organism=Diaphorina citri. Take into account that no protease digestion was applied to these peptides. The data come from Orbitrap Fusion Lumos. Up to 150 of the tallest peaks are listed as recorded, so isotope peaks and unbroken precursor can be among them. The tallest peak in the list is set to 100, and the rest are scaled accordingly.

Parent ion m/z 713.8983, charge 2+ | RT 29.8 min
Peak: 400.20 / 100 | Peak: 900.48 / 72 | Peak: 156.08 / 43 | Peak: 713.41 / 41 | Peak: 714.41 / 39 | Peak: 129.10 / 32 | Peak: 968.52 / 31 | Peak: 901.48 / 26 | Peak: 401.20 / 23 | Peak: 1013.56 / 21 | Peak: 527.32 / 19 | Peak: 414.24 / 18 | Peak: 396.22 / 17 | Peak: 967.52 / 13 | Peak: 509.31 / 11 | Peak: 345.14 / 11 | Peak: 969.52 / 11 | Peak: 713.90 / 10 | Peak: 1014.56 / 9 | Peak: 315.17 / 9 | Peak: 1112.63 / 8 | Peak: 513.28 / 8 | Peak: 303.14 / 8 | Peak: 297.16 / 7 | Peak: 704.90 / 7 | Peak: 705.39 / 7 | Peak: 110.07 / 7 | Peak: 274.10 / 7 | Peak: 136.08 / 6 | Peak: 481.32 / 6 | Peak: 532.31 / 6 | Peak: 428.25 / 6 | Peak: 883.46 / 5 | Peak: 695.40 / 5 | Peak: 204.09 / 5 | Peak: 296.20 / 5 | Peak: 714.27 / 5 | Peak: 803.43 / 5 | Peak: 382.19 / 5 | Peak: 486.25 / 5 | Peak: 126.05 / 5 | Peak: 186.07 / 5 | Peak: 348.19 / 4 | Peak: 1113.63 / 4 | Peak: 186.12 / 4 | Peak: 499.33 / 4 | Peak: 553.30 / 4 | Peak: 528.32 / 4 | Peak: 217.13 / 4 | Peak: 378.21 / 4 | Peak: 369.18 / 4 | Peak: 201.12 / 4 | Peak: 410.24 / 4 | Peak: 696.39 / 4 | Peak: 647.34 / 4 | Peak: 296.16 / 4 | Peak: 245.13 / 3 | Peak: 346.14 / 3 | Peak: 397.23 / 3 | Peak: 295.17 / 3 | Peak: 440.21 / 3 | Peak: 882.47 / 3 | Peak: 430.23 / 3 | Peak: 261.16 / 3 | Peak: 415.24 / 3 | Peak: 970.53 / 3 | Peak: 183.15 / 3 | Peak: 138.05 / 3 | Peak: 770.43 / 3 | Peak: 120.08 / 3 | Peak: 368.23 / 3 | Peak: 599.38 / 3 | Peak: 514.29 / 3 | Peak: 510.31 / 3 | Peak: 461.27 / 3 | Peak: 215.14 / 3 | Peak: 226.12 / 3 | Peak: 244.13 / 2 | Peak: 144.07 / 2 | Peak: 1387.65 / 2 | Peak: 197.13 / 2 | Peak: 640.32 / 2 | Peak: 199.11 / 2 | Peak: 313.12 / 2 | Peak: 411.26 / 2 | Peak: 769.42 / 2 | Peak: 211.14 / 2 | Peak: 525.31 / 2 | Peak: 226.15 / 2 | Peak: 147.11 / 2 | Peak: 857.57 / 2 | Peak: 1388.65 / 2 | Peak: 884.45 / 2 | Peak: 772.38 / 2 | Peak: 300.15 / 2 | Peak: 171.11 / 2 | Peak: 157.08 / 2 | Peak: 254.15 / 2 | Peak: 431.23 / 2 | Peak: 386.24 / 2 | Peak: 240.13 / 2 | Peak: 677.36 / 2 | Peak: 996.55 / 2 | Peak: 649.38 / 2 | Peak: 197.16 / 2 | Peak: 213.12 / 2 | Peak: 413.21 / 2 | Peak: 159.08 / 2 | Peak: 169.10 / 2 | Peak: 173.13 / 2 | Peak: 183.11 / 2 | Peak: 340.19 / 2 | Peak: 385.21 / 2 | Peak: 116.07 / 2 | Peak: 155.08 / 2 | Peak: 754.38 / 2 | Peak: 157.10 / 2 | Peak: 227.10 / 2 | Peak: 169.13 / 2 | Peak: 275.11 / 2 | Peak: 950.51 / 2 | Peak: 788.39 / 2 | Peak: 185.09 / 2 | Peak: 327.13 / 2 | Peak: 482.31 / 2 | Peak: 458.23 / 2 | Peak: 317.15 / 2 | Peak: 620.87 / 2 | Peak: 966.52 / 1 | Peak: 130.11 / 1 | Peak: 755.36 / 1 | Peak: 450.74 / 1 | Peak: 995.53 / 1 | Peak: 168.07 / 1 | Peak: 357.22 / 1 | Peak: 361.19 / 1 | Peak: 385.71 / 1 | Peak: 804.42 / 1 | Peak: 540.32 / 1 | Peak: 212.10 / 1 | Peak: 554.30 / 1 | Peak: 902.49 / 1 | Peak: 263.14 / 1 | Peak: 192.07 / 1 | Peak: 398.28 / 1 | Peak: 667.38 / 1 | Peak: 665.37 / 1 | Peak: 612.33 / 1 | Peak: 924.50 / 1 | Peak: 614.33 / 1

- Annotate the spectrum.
  y1-H2O 129.10, y1-H2O 13C 130.11, y1 147.11, a2 159.08, y2-NH3 244.13, internal PGV 254.15, y2 261.16, b3-H2O 297.16, internal DAL 300.15, b3 315.17, y3 348.19, internal PGVD 369.18, b4-H2O 396.22, b4-H2O 13C 397.23, internal GKVL 398.28, b4 414.24, b4 13C 415.24, internal PGVDA 440.21, y9²⁺ 450.74, y4 461.27, a5 499.33, b5-H2O 509.31, b5-H2O 13C 510.31, b5 527.32, b5 13C 528.32, y5 532.31, internal PGVDAL 553.30, internal PGVDAL 13C 554.30, y12²⁺ 620.87, y6 647.34, y13²⁺ 649.38, parent-H2O²⁺ 704.90, parent-H2O²⁺ 13C 705.39, parent²⁺ 713.90, y8 803.43, y8 13C 804.42, y9-H2O 882.47, y9-NH3 883.46, y9 900.48, y9 13C 901.48, y9 13C2 902.49, b10 966.52, y10 1013.56, y10 13C 1014.56, y11 1112.63, y11 13C 1113.63

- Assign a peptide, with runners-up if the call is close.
  1. EGKVLPGVDALSNK | almost certain

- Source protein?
  Phosphoglycerate kinase (LOC103510946, A0A1S3D5F9), residues 402 to 415.

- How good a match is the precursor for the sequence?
  Against the calculated m/z of 713.8986, the error is -0.5 ppm.

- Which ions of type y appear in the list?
  y1, y2, y3, y4, y5, y6, y8, y9, y10, y11, y12 and y13.